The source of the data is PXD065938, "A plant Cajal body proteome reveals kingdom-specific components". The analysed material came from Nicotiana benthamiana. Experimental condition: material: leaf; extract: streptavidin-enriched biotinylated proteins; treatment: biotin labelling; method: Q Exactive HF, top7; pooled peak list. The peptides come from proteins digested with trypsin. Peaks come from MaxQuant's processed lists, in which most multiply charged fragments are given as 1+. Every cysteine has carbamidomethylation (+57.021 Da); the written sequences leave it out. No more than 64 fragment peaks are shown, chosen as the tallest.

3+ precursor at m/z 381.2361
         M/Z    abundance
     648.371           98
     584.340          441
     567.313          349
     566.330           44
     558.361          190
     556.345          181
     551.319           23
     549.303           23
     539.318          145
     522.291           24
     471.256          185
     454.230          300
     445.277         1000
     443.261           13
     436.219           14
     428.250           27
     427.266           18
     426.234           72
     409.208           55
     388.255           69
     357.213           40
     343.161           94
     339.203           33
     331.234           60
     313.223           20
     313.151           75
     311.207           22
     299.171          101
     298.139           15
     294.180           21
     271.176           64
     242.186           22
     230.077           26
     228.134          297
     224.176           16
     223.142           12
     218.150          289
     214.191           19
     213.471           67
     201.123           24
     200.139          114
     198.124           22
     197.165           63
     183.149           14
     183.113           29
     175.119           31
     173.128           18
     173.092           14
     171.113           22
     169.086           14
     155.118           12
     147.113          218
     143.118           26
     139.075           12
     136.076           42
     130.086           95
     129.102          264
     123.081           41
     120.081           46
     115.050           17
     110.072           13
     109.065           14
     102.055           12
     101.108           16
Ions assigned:
* 147.113 = y1+
* 218.150 = y2+
* 331.234 = y3+
* 388.255 = y4+
* 445.277 = y5+
* 223.142 = y5++
* 558.361 = y6+
* 242.186 = b2+
* 357.213 = b3+
* 471.256 = b4+
* 584.340 = b5+
* 129.102 = y1-H2O+
* 130.086 = y1-NH3+
* 200.139 = y2-H2O+
* 201.123 = y2-NH3+
* 313.223 = y3-H2O+
* 428.250 = y5-NH3+
* 224.176 = b2-H2O+
* 339.203 = b3-H2O+
* 454.230 = b4-NH3+
* 566.330 = b5-H2O+
* 567.313 = b5-NH3+
* 101.108 = a1+
* 214.191 = a2+
* 443.261 = a4+
* 556.345 = a5+
* 115.050 = internal GG
* 143.118 = internal IG-CO
* 171.113 = internal IG
* 228.134 = internal NL
* 230.077 = internal DN
* 299.171 = internal GGLA
* 343.161 = internal LDN
Ranked matches:
- KLDNLIGGLAK 99%
PTMs: none
Formula: C51H92N14O15
Theoretical neutral mass: 1140.6867 Da
Cleavages seen: 9 of 10
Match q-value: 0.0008
Stretches of unproven order: K1-L2